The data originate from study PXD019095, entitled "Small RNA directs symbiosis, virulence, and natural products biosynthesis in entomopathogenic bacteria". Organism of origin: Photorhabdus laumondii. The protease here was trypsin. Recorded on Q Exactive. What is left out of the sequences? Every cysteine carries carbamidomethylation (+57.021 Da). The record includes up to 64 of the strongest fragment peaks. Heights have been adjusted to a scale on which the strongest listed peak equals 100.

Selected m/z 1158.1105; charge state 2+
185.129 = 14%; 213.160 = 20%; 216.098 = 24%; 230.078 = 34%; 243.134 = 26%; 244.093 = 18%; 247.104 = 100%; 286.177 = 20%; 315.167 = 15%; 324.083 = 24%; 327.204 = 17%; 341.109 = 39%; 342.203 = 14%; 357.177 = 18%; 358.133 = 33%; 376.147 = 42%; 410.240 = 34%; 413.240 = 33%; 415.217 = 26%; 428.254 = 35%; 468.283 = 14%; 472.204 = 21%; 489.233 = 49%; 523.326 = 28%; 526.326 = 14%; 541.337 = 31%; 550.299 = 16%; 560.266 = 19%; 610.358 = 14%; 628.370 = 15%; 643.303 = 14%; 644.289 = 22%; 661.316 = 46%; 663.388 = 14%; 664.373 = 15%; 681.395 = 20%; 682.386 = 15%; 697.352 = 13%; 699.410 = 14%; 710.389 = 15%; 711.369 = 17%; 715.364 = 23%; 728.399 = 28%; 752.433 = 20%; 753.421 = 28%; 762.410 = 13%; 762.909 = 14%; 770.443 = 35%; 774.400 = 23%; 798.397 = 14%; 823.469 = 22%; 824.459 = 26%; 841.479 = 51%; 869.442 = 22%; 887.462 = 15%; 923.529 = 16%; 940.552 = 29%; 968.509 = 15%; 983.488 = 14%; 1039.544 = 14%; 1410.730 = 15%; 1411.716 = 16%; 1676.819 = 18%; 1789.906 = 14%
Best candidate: IVNTLSAAAVNDTASLITALENN (very strong, 99%)
Modifications: none | Theoretical neutral mass: 2314.2016 Da | Matched intensity: 71% | Bond coverage: 15 of 22 | Taxon: Photorhabdus laumondii | Neutral mass: 2314.206 Da | Order not shown by the fragments: I1-V2, N11-L16
Matched peaks: 185.129 internal-AL, 213.160 b2, 216.098 internal-NT, 230.078 y2-NH3, 243.134 internal-LE, 244.093 internal-EN, 247.104 y2, 286.177 internal-ITA, 315.167 internal-VNT, 327.204 b3, 357.177 internal-LEN, 358.133 y3-H2O, 376.147 y3, 410.240 b4-H2O, 415.217 internal-TALE, 428.254 b4, 472.204 y4-NH3, 489.233 y4, 523.326 b5-H2O, 541.337 b5, 560.266 y5, 610.358 b6-H2O, 628.370 b6, 643.303 y6-H2O, 644.289 y6-NH3, 661.316 y6, 681.395 b7-H2O, 682.386 b7-NH3, 699.410 b7, 752.433 b8-H2O, 753.421 b8-NH3, 770.443 b8, 774.400 y7, 823.469 b9-H2O, 824.459 b9-NH3, 841.479 b9, 923.529 b10-NH3, 940.552 b10, 1410.730 b15-H2O, 1411.716 b15-NH3
Probably co-isolated: DIIAILGMDELSEDDKLVVAR (2+), giving 342.203 b3, 413.240 b4, 526.326 b5, 1676.819 y15, 1789.906 y16